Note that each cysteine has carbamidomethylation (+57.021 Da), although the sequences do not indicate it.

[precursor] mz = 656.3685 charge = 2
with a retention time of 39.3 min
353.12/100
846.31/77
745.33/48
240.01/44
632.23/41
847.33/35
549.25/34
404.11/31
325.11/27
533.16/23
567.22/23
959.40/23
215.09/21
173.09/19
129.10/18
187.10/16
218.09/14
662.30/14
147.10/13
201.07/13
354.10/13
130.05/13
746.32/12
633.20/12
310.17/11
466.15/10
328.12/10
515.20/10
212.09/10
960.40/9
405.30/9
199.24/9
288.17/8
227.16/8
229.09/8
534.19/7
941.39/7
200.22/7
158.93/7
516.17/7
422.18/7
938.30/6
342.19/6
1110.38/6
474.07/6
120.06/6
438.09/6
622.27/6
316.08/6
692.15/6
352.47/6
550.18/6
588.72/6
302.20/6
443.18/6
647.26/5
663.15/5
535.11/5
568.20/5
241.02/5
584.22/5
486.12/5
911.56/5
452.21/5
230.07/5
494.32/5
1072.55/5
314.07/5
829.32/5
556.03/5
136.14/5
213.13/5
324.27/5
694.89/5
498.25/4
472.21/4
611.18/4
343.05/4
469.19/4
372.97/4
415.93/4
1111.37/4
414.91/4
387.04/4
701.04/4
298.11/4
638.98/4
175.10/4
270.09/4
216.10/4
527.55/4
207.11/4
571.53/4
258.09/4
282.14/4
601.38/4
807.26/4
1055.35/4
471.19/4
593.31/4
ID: (pyro)-QQLLTLVEWAK
P(correct): 0.99
Molecular formula: C62H98N14O17
Theoretical neutral mass: 1310.7234 Da
Error: -0.8 ppm
Intensity explained: 64%
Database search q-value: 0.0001
From protein: Transcription factor HNF-4 homolog (Hnf4, P49866)
Protein positions: 281-291
Measured neutral mass: 1310.722 Da
Order not shown by the fragments: Q1-Q2
Annotated peaks: 353.12 -> b3, 846.31 -> y7, 745.33 -> y6, 240.01 -> b2, 632.23 -> y5, 847.33 -> y7 isotope, 549.25 -> b5-H2O, 404.11 -> y3, 325.11 -> a3, 533.16 -> y4, 567.22 -> b5, 959.40 -> y8, 129.10 -> y1-H2O, 218.09 -> y2, 662.30 -> b6-H2O, 147.10 -> y1, 201.07 -> y2-NH3, 354.10 -> b3 isotope, 746.32 -> y6 isotope, 633.20 -> y5 isotope, 466.15 -> b4, 515.20 -> y4-H2O, 212.09 -> a2, 960.40 -> y8 isotope, 405.30 -> y3 isotope, 534.19 -> y4 isotope, 941.39 -> y8-H2O, 158.93 -> immonium W, 438.09 -> a4, 663.15 -> b6-H2O isotope, 568.20 -> b5 isotope, 1072.55 -> y9, 829.32 -> y7-NH3

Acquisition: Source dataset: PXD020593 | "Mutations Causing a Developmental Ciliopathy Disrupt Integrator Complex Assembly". The study's record names Drosophila melanogaster and Homo sapiens. Nuclear extracts, anti-FLAG agarose immunoprecipitation, S-Trap digestion with trypsin; nanoLC-MS/MS on C18 PepMap column, Orbitrap Fusion, positive mode top-speed DDA with ion-trap CID MS/MS, label free. Sample details: strain: S2. Cleaved with trypsin. The mass spectrometer used for acquisition was Orbitrap Fusion. Fragments were measured at unit resolution, so match them within 0.5 m/z.